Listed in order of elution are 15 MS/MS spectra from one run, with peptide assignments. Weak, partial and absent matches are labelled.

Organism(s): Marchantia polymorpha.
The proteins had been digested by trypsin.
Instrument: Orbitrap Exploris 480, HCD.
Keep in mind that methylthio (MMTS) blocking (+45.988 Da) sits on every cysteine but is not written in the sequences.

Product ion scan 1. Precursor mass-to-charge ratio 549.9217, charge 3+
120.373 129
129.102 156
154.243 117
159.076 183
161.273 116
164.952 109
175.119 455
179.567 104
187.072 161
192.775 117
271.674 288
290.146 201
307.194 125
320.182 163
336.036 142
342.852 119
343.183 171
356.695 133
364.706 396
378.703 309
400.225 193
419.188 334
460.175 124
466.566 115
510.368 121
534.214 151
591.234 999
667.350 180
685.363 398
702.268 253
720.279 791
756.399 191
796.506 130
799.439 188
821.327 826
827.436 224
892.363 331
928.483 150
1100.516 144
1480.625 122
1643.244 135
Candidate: RKEGVDAATEGDEDR, 99%
Mods: none | Molecular formula: C64H106N22O29 | Precursor error: -3.8 ppm | Bonds covered: 9 of 14 | Protein match: Uncharacterized protein (AXG93_4831s1400, A0A176W8N4) | Organism: Marchantia polymorpha | Order not fixed by the main ion series: R1-D6
Fragment annotation: y1 175.119 | y2 290.146 | y3 419.188 | y4 534.214 | y5 591.234 | y6 720.279 | y7 821.327 | y8 892.363 | b6 685.363 | b6++ 343.183 | b7 756.399 | b7++ 378.703 | b8 827.436 | b9 928.483 | y6-H2O 702.268 | b6-H2O 667.350 | a8 799.439 | internal-EG-CO 159.076 | internal-EG 187.072

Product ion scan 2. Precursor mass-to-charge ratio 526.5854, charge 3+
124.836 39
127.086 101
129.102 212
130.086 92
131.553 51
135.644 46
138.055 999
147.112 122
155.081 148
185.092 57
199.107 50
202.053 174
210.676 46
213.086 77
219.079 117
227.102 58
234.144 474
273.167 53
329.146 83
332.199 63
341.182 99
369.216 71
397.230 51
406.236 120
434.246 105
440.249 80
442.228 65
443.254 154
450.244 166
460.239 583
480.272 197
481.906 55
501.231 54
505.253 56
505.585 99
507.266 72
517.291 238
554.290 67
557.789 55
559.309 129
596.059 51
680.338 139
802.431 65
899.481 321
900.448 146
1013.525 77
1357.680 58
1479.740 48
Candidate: AM(+15.99)GSTTNPDKVPESK, 99%
Mods: oxidation on M2 | Molecular formula: C64H108N18O26S | Precursor error: -3.7 ppm | Bonds covered: 9 of 14 | Protein match: Protein kinase domain-containing protein (AXG93_815s1020, A0A176W1K6) | Organism: Marchantia polymorpha | Order not fixed by the main ion series: A1-M2, G3-T5, D9-K10, P12-E13
Fragment annotation: y1 147.112 | y2 234.144 | y4 460.239 | y5 559.309 | y7 802.431 | y8 899.481 | y8++ 450.244 | y9 1013.525 | y9++ 507.266 | y10++ 557.789 | y13++ 680.338 | b2 219.079 | y1-H2O 129.102 | y1-NH3 130.086 | y4-H2O 442.228 | b2-CH4SO 155.081 | b6-CH4SO 501.231 | p-CH4SO+++ 505.253 | internal-PDK 341.182 | internal-PDKV 440.249 | p-CH4SO+++ 13C 505.585

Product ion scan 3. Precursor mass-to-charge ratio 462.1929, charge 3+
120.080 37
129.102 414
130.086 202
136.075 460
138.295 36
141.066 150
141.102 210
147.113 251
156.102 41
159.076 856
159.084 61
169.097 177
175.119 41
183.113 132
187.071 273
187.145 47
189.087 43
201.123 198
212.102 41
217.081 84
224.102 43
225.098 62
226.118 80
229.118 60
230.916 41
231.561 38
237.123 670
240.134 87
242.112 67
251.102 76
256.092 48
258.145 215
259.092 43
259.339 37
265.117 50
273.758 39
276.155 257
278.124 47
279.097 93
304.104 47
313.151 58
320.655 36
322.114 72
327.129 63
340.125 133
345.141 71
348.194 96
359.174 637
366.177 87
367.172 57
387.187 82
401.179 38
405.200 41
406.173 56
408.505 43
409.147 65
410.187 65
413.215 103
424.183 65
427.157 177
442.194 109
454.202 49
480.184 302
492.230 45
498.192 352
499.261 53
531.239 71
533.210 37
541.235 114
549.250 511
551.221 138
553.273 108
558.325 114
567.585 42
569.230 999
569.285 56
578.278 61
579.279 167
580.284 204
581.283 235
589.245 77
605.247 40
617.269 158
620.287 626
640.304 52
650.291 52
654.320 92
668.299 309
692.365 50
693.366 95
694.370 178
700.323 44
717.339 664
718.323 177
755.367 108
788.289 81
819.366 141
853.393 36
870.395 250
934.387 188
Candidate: DATYDTTGM(+15.99)HEK, 99%
Mods: oxidation on M9 | Molecular formula: C56H85N15O24S | Precursor error: -3.2 ppm | Bonds covered: 8 of 11 | Protein match: Uncharacterized protein (AXG93_4625s1090, A0A176VU92) | Organism: Marchantia polymorpha | Order not fixed by the main ion series: D1-A2, T3-Y4, G8-M9
Fragment annotation: y1 147.113 | y2 276.155 | y3 413.215 | y5 617.269 | y6 718.323 | y7 819.366 | y7++ 410.187 | y8 934.387 | b2 187.071 | y1-H2O 129.102 | y1-NH3 130.086 | y2-H2O 258.145 | y5-CH4SO 553.273 | y6-CH4SO 654.320 | y7-CH4SO 755.367 | y7-H2O++ 401.179 | y8-CH4SO 870.395 | a2 159.076 | imm(Y) 136.075
Probable co-eluting peptide: DSHSAAVPAGSEEK, 3+, precursor 462.21. Ions: b3 340.125 | y3 405.200 | b4 427.157 | y4 492.230 | b5 498.192 | y5 549.250 | b6 569.230 | y6 620.287 | b7 668.299 | y7 717.339

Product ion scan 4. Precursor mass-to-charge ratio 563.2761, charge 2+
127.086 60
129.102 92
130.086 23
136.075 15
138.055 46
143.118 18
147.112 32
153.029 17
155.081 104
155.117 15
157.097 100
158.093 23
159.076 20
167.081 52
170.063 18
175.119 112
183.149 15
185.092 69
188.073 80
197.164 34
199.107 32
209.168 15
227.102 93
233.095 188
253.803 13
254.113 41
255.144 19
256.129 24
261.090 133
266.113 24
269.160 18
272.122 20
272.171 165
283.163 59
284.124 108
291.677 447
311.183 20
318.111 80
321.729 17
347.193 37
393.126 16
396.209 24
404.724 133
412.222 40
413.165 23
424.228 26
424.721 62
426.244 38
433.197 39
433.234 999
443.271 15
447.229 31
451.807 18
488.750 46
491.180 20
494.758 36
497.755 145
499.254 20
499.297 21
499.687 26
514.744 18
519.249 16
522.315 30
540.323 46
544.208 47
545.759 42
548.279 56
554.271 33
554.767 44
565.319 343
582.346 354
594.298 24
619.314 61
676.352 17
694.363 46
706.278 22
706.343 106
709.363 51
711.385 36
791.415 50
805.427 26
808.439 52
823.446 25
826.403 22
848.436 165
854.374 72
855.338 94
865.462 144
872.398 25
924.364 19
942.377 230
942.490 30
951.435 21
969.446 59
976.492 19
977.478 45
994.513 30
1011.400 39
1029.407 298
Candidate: MEGPEPGRPR, 99%
Mods: none | Molecular formula: C46H76N16O15S | Precursor error: -1.8 ppm | Bonds covered: 7 of 9 | Order not fixed by the main ion series: P6-R8
Fragment annotation: y1 175.119 | y2 272.171 | y5 582.346 | y5++ 291.677 | y6 711.385 | y7 808.439 | y7++ 404.724 | y8 865.462 | y8++ 433.234 | y9 994.513 | y9++ 497.755 | b2 261.090 | b3 318.111 | b5 544.208 | b8 854.374 | b9 951.435 | y1-NH3 158.093 | y2-NH3 255.144 | y5-NH3 565.319 | y5-NH3++ 283.163 | y6-NH3 694.363 | y6-H2O++ 347.193 | y7-NH3 791.415 | y7-NH3++ 396.209 | y8-NH3 848.436 | y8-H2O++ 424.228 | y8-NH3++ 424.721 | y9-H2O 976.492 | y9-NH3 977.478 | y9-H2O++ 488.750 | a2 233.095 | p-H2O++ 554.271 | p-NH3++ 554.767 | internal-GP-CO 127.086 | internal-GP 155.081 | internal-PE-CO 199.107 | internal-PE 227.102 | internal-EGP-H2O 266.113 | internal-EGP 284.124 | internal-PGR 311.183 | internal-EGPE 413.165

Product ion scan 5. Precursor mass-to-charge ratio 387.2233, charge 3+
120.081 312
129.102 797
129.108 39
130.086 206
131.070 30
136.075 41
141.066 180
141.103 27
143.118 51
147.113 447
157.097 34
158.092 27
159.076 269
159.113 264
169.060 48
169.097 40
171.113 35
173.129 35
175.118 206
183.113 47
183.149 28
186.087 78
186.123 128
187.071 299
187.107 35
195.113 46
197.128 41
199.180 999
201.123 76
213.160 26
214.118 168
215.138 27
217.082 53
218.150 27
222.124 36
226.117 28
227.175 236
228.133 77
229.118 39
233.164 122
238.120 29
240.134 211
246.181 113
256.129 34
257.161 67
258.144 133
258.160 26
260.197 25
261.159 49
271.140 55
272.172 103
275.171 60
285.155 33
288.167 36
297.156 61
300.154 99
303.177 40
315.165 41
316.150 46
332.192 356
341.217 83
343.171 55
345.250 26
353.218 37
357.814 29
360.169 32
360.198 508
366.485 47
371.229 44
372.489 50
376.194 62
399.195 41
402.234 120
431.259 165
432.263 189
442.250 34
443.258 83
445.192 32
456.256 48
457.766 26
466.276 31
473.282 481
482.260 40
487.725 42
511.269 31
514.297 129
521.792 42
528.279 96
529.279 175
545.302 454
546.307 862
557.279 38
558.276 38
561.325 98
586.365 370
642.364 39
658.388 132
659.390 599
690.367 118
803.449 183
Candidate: VEKLESEVVK, 90%
Mods: none | Molecular formula: C51H90N12O18 | Precursor error: -1.3 ppm | Bonds covered: 7 of 9 | Protein match: CRAL-TRIO domain-containing protein (AXG93_3053s1060, A0A176WS77) | Organism: Marchantia polymorpha | Order not fixed by the main ion series: V1-E2, S6-E7
Fragment annotation: y1 147.113 | y2 246.181 | y3 345.250 | y3++ 173.129 | y5 561.325 | y6 690.367 | y7 803.449 | y8++ 466.276 | b2 229.118 | y1-H2O 129.102 | y1-NH3 130.086 | y8-NH3++ 457.766 | y9-H2O++ 521.792 | a2 201.123

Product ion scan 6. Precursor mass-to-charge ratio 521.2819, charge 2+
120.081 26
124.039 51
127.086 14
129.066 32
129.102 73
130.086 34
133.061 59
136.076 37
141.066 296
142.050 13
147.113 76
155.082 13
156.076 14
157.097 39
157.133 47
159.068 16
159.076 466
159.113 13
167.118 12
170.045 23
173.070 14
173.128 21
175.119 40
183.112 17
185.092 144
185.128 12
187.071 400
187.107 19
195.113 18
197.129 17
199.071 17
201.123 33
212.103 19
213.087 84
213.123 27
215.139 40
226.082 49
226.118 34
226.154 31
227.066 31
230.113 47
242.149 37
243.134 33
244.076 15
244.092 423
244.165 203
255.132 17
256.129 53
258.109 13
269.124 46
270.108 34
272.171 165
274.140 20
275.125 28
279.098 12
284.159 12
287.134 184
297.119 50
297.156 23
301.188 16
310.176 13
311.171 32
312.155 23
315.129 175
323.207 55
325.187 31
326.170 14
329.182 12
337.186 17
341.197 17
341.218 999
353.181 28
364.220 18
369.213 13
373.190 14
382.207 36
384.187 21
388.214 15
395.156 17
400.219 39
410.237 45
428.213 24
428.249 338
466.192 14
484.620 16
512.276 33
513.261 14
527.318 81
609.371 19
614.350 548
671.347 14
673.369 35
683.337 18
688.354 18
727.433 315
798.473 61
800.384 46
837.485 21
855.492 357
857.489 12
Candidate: GEGAISVSPPK, 99%
Mods: none | Molecular formula: C45H76N12O16 | Precursor error: -0.9 ppm | Bonds covered: 9 of 10 | Order not fixed by the main ion series: G1-E2
Fragment annotation: y1 147.113 | y2 244.165 | y3 341.218 | y4 428.249 | y5 527.318 | y6 614.350 | y7 727.433 | y7++ 364.220 | y8 798.473 | y9 855.492 | b2 187.071 | b3 244.092 | b4 315.129 | b5 428.213 | y1-H2O 129.102 | y1-NH3 130.086 | y2-H2O 226.154 | y3-H2O 323.207 | y4-H2O 410.237 | y9-H2O 837.485 | b3-H2O 226.082 | b4-H2O 297.119 | b8-H2O 683.337 | a2 159.076 | a4 287.134 | a5 400.219 | p-H2O++ 512.276 | internal-GA 129.066 | internal-SP-CO 157.097 | internal-AI-CO 157.133 | internal-SV-CO 159.113 | internal-PP-CO 167.118 | internal-IS-CO 173.128 | internal-IS-H2O 183.112 | internal-SP 185.092 | internal-AI 185.128 | internal-SV 187.107 | internal-PP 195.113 | internal-IS 201.123 | internal-GAI 242.149 | internal-SVS-H2O 256.129 | internal-EGA 258.109 | internal-SVS 274.140 | internal-VSP 284.159 | internal-GAIS 329.182

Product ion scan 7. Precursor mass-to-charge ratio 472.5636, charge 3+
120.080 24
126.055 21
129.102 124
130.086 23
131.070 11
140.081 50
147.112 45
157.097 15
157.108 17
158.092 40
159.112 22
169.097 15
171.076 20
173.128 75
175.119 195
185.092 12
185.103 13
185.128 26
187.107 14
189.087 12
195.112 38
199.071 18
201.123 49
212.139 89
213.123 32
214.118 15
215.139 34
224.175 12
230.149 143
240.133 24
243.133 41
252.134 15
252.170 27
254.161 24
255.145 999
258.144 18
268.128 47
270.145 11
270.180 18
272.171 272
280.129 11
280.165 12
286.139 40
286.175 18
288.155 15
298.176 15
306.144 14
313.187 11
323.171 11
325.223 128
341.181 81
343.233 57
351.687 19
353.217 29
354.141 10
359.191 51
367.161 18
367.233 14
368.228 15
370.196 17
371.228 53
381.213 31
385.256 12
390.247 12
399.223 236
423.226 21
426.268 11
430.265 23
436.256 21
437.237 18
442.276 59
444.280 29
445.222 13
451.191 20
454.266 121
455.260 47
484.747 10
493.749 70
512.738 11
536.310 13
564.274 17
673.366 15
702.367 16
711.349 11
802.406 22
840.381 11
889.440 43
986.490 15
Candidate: ESVNPSEHIFEK, 90%
Mods: none | Molecular formula: C62H94N16O22 | Precursor error: -2.7 ppm | Bonds covered: 7 of 11 | Order not fixed by the main ion series: E1-N4, F10-E11
Fragment annotation: y1 147.112 | y3 423.226 | y4 536.310 | y5 673.366 | y6 802.406 | y7 889.440 | y7++ 445.222 | y8 986.490 | y8++ 493.749 | y1-H2O 129.102 | y1-NH3 130.086 | y2-H2O 258.144 | y8-H2O++ 484.747 | b2-H2O 199.071 | a2 189.087 | a3 288.155 | imm(F) 120.080

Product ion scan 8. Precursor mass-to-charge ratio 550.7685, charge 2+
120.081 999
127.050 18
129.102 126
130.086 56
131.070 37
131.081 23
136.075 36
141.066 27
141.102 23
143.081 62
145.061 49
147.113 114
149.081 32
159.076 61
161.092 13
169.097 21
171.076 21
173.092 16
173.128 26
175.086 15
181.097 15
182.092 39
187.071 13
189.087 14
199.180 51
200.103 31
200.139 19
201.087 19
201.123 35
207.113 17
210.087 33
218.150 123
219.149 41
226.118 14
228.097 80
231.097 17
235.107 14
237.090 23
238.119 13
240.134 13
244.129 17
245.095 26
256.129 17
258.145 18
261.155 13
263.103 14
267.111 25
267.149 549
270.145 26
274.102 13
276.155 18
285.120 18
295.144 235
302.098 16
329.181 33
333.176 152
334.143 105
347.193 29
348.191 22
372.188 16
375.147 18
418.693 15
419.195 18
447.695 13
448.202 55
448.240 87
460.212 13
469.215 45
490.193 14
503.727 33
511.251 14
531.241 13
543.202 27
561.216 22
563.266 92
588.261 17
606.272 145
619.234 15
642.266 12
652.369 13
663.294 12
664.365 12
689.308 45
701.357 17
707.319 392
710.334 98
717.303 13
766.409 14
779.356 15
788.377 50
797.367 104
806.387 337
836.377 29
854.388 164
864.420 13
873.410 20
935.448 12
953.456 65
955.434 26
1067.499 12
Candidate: FFVTGTDGEK, 90%
Mods: none | Molecular formula: C50H73N11O17 | Precursor error: +3.5 ppm | Bonds covered: 8 of 9 | Order not fixed by the main ion series: G5-T6
Fragment annotation: y1 147.113 | y2 276.155 | y3 333.176 | y4 448.202 | y6 606.272 | y7 707.319 | y8 806.387 | y9 953.456 | b2 295.144 | y1-H2O 129.102 | y1-NH3 130.086 | y2-H2O 258.145 | y5-H2O 531.241 | y6-H2O 588.261 | y7-H2O 689.308 | y8-H2O 788.377 | y9-H2O 935.448 | a2 267.149 | internal-TG-CO 131.081 | internal-TG-H2O 141.066 | internal-TG 159.076 | internal-VT-CO 173.128 | internal-GE 187.071 | internal-VT 201.123 | internal-GTD 274.102 | internal-DGE 302.098 | internal-FVT 348.191 | imm(F) 120.081

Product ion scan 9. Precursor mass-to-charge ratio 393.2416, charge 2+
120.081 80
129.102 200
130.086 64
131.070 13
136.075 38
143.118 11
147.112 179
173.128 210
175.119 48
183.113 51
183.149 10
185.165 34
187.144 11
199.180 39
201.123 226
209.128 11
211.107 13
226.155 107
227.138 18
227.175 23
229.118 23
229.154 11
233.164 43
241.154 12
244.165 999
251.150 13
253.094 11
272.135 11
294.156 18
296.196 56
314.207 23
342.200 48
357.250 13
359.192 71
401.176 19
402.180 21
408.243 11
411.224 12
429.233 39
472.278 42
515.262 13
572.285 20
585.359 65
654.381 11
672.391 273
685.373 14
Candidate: ISLLDPK, 80%; ISLIDPK, 15%
I/L variants: identical fragment masses.
Fragment annotation (first sequence): y1 147.112 | y2 244.165 | y3 359.192 | y4 472.278 | y5 585.359 | y6 672.391 | b2 201.123 | b3 314.207 | y1-H2O 129.102 | y1-NH3 130.086 | y2-H2O 226.155 | y2-NH3 227.138 | y6-H2O 654.381 | b2-H2O 183.113 | b3-H2O 296.196 | a2 173.128 | internal-LL-CO 199.180 | internal-LL 227.175 | internal-LD 229.118 | internal-LLD 342.200 | internal-SLLD 429.233

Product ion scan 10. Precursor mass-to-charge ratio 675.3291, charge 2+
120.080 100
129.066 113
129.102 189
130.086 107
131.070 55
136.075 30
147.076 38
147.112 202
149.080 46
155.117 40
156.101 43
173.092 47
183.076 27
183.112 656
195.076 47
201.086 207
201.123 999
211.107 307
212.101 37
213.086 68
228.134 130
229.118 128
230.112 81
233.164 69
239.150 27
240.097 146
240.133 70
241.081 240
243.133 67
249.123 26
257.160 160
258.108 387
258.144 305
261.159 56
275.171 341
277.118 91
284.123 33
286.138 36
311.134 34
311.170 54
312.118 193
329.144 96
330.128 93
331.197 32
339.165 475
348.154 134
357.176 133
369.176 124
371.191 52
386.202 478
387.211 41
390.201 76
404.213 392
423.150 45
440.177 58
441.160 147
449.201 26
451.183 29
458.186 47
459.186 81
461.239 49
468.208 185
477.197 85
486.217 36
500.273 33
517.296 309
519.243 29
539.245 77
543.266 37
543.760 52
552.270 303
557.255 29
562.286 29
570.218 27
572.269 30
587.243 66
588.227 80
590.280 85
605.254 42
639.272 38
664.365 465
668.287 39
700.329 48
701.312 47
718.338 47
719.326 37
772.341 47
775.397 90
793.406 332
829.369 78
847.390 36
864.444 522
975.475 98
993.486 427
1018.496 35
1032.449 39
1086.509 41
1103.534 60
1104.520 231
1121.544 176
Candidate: EVQEAEFIEQK, 99%
Mods: none | Molecular formula: C59H92N14O22 | Precursor error: -5.5 ppm | Bonds covered: 9 of 10 | Order not fixed by the main ion series: E1-V2
Fragment annotation: y1 147.112 | y2 275.171 | y3 404.213 | y4 517.296 | y5 664.365 | y6 793.406 | y7 864.444 | y8 993.486 | y9 1121.544 | b2 229.118 | b3 357.176 | b4 486.217 | b5 557.255 | y1-H2O 129.102 | y1-NH3 130.086 | y2-H2O 257.160 | y2-NH3 258.144 | y3-H2O 386.202 | y4-NH3 500.273 | y6-H2O 775.397 | y8-H2O 975.475 | y9-H2O 1103.534 | y9-NH3 1104.520 | y9-H2O++ 552.270 | b2-H2O 211.107 | b3-H2O 339.165 | b4-H2O 468.208 | b5-H2O 539.245 | b6-H2O 668.287 | a2 201.123 | internal-EA-CO 173.092 | internal-EA-H2O 183.076 | internal-EA 201.086 | internal-VQ 228.134 | internal-QE-CO 230.112 | internal-FI-CO 233.164 | internal-QE-H2O 240.097 | internal-IE 243.133 | internal-EF-CO 249.123 | internal-QE 258.108 | internal-FI 261.159 | internal-EF 277.118 | internal-QEA-H2O 311.134 | internal-EAE-H2O 312.118 | internal-QEA 329.144 | internal-EAE 330.128 | internal-AEF 348.154 | internal-IEQ 371.191 | internal-EFI 390.201 | internal-QEAE 458.186 | internal-AEFI 461.239 | internal-EAEF 477.197 | internal-EFIE 519.243 | imm(F) 120.080

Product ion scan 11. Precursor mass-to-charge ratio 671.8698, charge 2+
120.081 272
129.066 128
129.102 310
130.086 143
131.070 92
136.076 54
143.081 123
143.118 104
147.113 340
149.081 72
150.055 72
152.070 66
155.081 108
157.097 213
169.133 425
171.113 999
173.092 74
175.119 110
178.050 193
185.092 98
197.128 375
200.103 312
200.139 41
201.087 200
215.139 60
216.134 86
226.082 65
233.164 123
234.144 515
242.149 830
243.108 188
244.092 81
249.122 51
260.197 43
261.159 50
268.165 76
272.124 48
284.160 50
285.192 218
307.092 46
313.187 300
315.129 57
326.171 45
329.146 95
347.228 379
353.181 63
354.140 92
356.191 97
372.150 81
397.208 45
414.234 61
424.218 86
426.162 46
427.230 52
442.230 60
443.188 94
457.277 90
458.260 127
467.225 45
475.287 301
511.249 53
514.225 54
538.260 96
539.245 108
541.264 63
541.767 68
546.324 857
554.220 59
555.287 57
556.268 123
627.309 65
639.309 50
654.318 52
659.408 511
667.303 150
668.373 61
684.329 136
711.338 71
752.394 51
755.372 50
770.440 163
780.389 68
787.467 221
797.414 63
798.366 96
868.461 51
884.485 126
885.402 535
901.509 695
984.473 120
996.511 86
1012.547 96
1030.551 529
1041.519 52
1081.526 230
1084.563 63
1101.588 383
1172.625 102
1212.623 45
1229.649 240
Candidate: LGAAENQIAQLSK, 99%
Mods: none | Molecular formula: C57H99N17O20 | Precursor error: -0.1 ppm | Bonds covered: 12 of 12 | Protein match: Protein CHUP1, chloroplastic (AXG93_1593s1130, A0A176WMQ7) | Organism: Marchantia polymorpha | Order not fixed by the main ion series: none
Fragment annotation: y1 147.113 | y2 234.144 | y3 347.228 | y4 475.287 | y5 546.324 | y6 659.408 | y7 787.467 | y8 901.509 | y9 1030.551 | y10 1101.588 | y11 1172.625 | y12 1229.649 | b2 171.113 | b3 242.149 | b4 313.187 | b5 442.230 | b6 556.268 | b7 684.329 | b8 797.414 | b10 996.511 | y1-H2O 129.102 | y1-NH3 130.086 | y2-H2O 216.134 | y4-H2O 457.277 | y4-NH3 458.260 | y7-NH3 770.440 | y8-NH3 884.485 | y9-H2O 1012.547 | y10-NH3 1084.563 | y12-NH3 1212.623 | b5-H2O 424.218 | b6-H2O 538.260 | b6-NH3 539.245 | b7-NH3 667.303 | b8-NH3 780.389 | a2 143.118 | a4 285.192 | a5 414.234 | internal-GA 129.066 | internal-AA 143.081 | internal-AE-CO 173.092 | internal-AQ 200.103 | internal-AE 201.087 | internal-EN-H2O 226.082 | internal-NQ 243.108 | internal-EN 244.092 | internal-AAE 272.124 | internal-AEN 315.129 | internal-GAAE 329.146 | internal-ENQ-H2O 354.140 | internal-NQI 356.191 | internal-ENQ 372.150 | internal-NQIA 427.230 | internal-AENQ 443.188

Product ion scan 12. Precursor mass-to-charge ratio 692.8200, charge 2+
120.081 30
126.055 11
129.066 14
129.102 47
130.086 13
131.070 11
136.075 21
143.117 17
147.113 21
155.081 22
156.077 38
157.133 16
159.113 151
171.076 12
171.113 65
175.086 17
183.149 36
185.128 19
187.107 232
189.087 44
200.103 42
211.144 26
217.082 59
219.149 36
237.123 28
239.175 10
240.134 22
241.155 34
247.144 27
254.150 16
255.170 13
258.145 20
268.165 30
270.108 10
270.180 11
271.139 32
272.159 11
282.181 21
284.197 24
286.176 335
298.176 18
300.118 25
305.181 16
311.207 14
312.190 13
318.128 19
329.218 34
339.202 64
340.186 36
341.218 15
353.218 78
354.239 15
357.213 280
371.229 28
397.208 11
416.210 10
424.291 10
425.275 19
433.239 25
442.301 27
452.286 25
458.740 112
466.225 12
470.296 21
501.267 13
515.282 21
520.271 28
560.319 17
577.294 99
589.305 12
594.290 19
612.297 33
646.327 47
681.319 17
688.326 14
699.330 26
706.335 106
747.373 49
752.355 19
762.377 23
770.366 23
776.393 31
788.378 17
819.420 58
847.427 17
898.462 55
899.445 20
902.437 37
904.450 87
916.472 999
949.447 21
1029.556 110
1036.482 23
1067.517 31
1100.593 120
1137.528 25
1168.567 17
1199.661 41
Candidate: SETYGASEGGWLK, 90%
Mods: none | Molecular formula: C61H89N15O22 | Precursor error: -3.8 ppm | Bonds covered: 7 of 12 | Protein match: RNA helicase (AXG93_1130s1780, A0A176VG96) | Organism: Marchantia polymorpha | Order not fixed by the main ion series: S1-E2, S7-E8, G9-L12
Fragment annotation: y1 147.113 | y5 560.319 | y7 776.393 | y8 847.427 | y9 904.450 | y10 1067.517 | y11 1168.567 | b2 217.082 | b3 318.128 | y1-H2O 129.102 | y1-NH3 130.086 | b3-H2O 300.118 | a2 189.087 | imm(Y) 136.075

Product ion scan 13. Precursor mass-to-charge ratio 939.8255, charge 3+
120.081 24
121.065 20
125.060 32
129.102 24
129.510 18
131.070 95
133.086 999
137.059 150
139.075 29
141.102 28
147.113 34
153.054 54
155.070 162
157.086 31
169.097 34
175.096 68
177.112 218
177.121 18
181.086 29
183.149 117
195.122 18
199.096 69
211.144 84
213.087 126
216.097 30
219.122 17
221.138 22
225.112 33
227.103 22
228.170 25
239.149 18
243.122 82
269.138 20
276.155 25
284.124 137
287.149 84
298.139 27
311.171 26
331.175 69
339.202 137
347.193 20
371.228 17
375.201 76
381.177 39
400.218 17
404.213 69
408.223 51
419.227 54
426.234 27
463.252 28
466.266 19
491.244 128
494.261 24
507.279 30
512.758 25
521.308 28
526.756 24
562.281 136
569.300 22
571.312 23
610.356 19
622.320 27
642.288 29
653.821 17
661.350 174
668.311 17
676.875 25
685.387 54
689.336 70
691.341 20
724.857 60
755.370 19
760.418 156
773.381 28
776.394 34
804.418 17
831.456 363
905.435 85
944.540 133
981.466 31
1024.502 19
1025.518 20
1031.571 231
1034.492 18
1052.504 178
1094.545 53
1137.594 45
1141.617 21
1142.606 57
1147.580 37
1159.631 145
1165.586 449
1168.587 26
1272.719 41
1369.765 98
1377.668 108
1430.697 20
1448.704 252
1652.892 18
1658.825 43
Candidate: APEILDHEFLPDAPIQSIAVVASGAEK, 99%
Mods: none | Molecular formula: C127H201N31O41 | Precursor error: -1.8 ppm | Bonds covered: 22 of 26 | Order not fixed by the main ion series: A1-P2, D6-H7, P11-D12
Fragment annotation: y1 147.113 | y2 276.155 | y3 347.193 | y4 404.213 | y5 491.244 | y6 562.281 | y7 661.350 | y8 760.418 | y9 831.456 | y10 944.540 | y11 1031.571 | y12 1159.631 | y13 1272.719 | y14 1369.765 | y14++ 685.387 | y17 1652.892 | y22++ 1147.580 | b2 169.097 | b3 298.139 | b7 776.394 | b8 905.435 | b9 1052.504 | b9++ 526.756 | b10 1165.586 | b12 1377.668 | b12++ 689.336 | b13 1448.704 | b13++ 724.857 | b14++ 773.381 | y1-H2O 129.102 | y11-H2O++ 507.279 | y12-H2O 1141.617 | y12-NH3 1142.606 | y12-H2O++ 571.312 | y14-NH3++ 676.875 | b9-H2O 1034.492 | b13-H2O 1430.697 | a2 141.102 | a9 1024.502 | a10 1137.594 | internal-LP-CO 183.149 | internal-LP 211.144 | internal-PD 213.087 | internal-QS 216.097 | internal-PE 227.103 | internal-PDA 284.124 | internal-PIQ 339.202 | internal-SIAV 371.228 | internal-PDAP 381.177 | internal-QSIA 400.218 | internal-PIQS 426.234 | internal-PDAPI 494.261 | internal-PIQSIA 610.356 | internal-PDAPIQ 622.320 | imm(F) 120.081

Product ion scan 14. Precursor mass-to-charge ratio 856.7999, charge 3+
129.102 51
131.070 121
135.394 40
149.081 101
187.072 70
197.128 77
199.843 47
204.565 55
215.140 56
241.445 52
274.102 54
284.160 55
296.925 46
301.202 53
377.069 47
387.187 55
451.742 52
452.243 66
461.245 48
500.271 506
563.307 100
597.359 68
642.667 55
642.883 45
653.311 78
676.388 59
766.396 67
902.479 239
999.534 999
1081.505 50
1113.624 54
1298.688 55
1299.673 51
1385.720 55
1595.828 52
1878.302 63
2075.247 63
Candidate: LTSLSLVNNQLSGEIPPELSELSK, 90%
Mods: none | Molecular formula: C112H190N28O40 | Precursor error: +3.3 ppm | Bonds covered: 7 of 23 | Order not fixed by the main ion series: L1-T2, S3-L11, G13-I15, P17-E18, S20-K24
Fragment annotation: y5 563.307 | y6 676.388 | y8 902.479 | y8++ 451.742 | y9 999.534 | y9++ 500.271 | y12 1298.688 | y13 1385.720 | b2 215.140 | y1-H2O 129.102 | b2-H2O 197.128 | b3-H2O 284.160 | b6-H2O 597.359 | internal-GE 187.072 | internal-SGE 274.102 | internal-LSGE 387.187 | internal-PPELSE 653.311

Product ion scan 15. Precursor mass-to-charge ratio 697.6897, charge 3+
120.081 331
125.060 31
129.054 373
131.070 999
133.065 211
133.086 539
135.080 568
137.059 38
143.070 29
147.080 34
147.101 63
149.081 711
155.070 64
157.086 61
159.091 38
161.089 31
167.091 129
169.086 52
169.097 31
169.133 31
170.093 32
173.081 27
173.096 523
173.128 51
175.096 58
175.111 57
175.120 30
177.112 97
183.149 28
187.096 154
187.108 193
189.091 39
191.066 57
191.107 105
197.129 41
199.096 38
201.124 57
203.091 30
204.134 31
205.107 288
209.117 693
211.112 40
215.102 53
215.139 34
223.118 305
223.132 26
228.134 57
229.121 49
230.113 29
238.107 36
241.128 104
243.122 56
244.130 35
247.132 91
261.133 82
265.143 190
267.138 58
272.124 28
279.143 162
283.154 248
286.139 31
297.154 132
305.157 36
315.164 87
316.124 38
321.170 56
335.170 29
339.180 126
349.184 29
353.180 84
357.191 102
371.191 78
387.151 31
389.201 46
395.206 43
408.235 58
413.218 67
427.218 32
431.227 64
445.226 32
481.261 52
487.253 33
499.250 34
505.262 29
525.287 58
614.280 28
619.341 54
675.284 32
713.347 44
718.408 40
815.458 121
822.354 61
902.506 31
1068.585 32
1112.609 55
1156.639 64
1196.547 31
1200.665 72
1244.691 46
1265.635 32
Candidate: DVGDVGAVLSEFSPVSSQIGK, 90%
Mods: none | Molecular formula: C91H147N23O33 | Precursor error: -2.8 ppm | Bonds covered: 11 of 20 | Protein match: Uncharacterized protein (AXG93_163s1270, A0A176VCA7) | Organism: Marchantia polymorpha | Order not fixed by the main ion series: D1-V2, V5-A7, S10-E11, F12-S13, S16-I19, G20-K21
Fragment annotation: y2 204.134 | y6 619.341 | y7 718.408 | y8 815.458 | y8++ 408.235 | y10++ 525.287 | y12 1265.635 | b2 215.102 | b3 272.124 | b4 387.151 | b7 614.280 | b8 713.347 | a2 187.108 | a3 244.130 | imm(F) 120.081